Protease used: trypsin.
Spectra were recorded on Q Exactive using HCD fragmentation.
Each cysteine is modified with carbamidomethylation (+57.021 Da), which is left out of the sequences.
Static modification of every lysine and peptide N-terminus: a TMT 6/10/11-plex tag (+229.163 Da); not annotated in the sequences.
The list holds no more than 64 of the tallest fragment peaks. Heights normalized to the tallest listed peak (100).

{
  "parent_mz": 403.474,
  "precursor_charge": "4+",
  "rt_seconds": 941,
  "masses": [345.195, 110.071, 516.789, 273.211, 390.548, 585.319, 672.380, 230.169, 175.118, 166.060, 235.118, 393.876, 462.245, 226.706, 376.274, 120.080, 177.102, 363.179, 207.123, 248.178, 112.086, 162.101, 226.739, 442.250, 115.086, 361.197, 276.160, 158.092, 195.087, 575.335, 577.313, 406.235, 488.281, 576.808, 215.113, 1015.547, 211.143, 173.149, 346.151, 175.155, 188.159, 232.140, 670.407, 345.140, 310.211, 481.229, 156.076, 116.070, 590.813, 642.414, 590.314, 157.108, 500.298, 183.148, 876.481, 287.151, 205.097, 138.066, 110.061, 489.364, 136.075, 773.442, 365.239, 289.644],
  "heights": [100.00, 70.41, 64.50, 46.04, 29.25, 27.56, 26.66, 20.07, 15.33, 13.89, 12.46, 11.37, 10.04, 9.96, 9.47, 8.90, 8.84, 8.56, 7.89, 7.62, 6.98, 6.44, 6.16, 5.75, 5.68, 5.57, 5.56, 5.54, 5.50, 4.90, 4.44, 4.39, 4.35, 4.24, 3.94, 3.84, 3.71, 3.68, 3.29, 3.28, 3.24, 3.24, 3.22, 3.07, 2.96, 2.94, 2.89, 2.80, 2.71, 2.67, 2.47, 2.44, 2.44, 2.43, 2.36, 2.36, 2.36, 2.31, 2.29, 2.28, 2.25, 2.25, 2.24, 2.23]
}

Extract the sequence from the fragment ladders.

The neutral mass is 1609.867 Da for the 4+ precursor at m/z 403.474.

Start at 19.018 (water plus a proton) and follow the y series from the C-terminus:
y1 175.118: +156.100 = R
y2 232.140: +57.022 = G
y3 363.179: +131.039 = M
y4 462.245: +99.066 = V
y5 575.335: +113.090 = L/I
y6 672.380: +97.045 = P
Going from the last y ion to the whole peptide (MH+): 938.49 = an open gap

Starting from a proton (1.007), the b series reads from the N-terminus:
b1 345.195: +344.188 = D with the terminal +229.16
b2 442.250: +97.055 = P

Across the two ladders, b 442.250 to the complement of y 672.380: 497.25 = an open gap

That gives DP<gap 497.25>PLVMGR; these steps do not settle the rest. Leu and Ile weigh the same, so both are written L.

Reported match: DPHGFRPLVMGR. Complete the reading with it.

497.25: HGFR, 497.250 by calculation
Whole peptide: calculated 1609.871 Da, measured 1609.867.

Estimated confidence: 99%
Peak assignments: 175.118 y1, 232.140 y2, 363.179 y3, 462.245 y4, 575.335 y5, 672.380 y6, 488.281 y8++, 516.789 y9++, 585.319 y10++, 390.548 y10+++, 345.195 b1, 442.250 b2, 157.108 y1-H2O, 158.092 y1-NH3, 215.113 y2-NH3, 346.151 y3-NH3, 406.235 y7-NH3++, 1015.547 y9-NH3, 576.808 y10-NH3++, 177.102 int GF-CO, 183.148 int PL-CO, 195.087 int HG, 205.097 int GF, 207.123 int PH-CO, 211.143 int PL, 235.118 int PH, 310.211 int PLV, 361.197 int GFR, 110.071 imm. H, 112.086 imm. R-NH3, 120.080 imm. F, 230.169 tag ion, 577.313 y10-NH3++ isotope